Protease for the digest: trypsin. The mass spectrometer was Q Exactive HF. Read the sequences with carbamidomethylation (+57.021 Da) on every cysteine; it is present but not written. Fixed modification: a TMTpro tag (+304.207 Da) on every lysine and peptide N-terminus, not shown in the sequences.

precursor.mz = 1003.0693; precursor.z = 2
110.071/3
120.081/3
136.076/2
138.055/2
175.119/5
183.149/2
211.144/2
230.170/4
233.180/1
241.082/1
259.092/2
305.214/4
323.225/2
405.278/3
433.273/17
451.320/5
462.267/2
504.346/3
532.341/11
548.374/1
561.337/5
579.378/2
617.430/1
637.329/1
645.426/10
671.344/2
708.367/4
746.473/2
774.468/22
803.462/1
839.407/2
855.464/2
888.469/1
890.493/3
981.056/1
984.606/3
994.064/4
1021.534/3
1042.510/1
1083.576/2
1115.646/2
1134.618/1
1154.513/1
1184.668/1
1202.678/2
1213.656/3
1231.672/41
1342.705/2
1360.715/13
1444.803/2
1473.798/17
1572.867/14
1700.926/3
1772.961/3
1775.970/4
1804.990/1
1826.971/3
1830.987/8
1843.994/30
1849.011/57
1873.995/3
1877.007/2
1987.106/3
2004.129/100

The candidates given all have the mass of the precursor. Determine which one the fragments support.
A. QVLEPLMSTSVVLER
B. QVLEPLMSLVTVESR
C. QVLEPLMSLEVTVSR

Option C, QVLEPLMSLEVTVSR.

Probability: 99%
What each peak is: 175.119 -> y1; 462.267 -> y4; 561.337 -> y5; 803.462 -> y7; 890.493 -> y8; 1021.534 -> y9; 1134.618 -> y10; 1231.672 -> y11; 1360.715 -> y12; 1473.798 -> y13; 1572.867 -> y14; 433.273 -> b1; 532.341 -> b2; 645.426 -> b3; 774.468 -> b4; 984.606 -> b6; 1115.646 -> b7; 1202.678 -> b8; 1444.803 -> b10; 1213.656 -> y11-H2O; 1342.705 -> y12-H2O; 1184.668 -> b8-H2O; 405.278 -> a1; 504.346 -> a2; 617.430 -> a3; 746.473 -> a4; 994.064 -> precursor-H2O(2+); 183.149 -> PL-CO internal; 211.144 -> PL internal; 671.344 -> PLMSLE internal; 305.214 -> whole tag